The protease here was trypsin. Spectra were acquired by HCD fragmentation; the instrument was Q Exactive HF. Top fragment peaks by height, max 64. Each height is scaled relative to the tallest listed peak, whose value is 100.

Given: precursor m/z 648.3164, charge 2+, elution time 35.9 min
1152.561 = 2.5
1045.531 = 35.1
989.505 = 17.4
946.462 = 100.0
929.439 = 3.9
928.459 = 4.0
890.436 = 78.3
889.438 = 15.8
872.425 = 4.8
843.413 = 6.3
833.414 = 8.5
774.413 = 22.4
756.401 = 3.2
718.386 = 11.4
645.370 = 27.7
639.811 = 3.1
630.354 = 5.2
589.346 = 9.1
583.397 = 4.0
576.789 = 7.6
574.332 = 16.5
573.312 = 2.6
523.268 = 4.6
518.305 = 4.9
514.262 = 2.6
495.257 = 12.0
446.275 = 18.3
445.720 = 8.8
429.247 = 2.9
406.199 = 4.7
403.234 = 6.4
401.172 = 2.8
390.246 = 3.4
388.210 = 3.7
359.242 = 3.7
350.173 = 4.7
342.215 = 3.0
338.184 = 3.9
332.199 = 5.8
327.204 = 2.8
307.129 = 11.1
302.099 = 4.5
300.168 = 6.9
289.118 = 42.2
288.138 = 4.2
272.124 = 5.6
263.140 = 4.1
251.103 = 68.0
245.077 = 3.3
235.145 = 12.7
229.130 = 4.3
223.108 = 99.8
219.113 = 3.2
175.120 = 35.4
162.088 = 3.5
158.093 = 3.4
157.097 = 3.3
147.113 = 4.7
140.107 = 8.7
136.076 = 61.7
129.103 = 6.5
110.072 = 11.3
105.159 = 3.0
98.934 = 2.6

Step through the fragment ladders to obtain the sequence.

Since the precursor at m/z 648.3164 has charge 2+, its neutral mass is 1294.618 Da.

Start at 19.018 (water plus a proton) and follow the y series from the C-terminus:
y1 175.120: +156.102 = R
y? 359.242: +184.122 = tentatively A + L/I, order unknown
y? 446.275: +87.033 = S
y? 574.332: +128.057 = Q
y? 645.370: +71.038 = A
y? 774.413: +129.043 = E
y? 889.438: +115.025 = D
y? 946.462: +57.024 = G
y? 1045.531: +99.069 = V
From the final y ion to the full peptide (MH+): 250.09 = tentatively C + F, or S + Y, order unknown

The b ladder begins at 1.007 (a proton) and is read from the N-terminus:
b2 251.103: +250.096 = tentatively C + F, or S + Y, order unknown
b3 350.173: +99.070 = V

What the steps support is <gap 250.096>VGDEAQS<gap 184.122>R; they leave the rest open.

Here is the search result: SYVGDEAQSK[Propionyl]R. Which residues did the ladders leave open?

Gap 250.096 -> SY (250.095)
Gap 184.122 -> K[Propionyl] (184.121)
Peptide mass: 1294.615 Da (calculated).

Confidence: 90%
Peak labels: 129.10 int(VG-CO), 136.08 immonium Y, 157.10 int(VG), 158.09 y1-NH3, 175.12 y1, 223.11 a2, 235.15 int(YV-CO), 245.08 int(DE), 251.10 b2, 263.14 int(YV), 272.12 int(VGD), 302.10 int(GDE), 342.22 y2-NH3, 350.17 b3, 359.24 y2, 429.25 y3-NH3, 446.28 y3, 514.26 y9-H2O++, 523.27 y9++, 574.33 y4, 645.37 y5, 756.40 y6-H2O, 774.41 y6, 889.44 y7, 928.46 y8-H2O, 929.44 y8-NH3, 946.46 y8, 1045.53 y9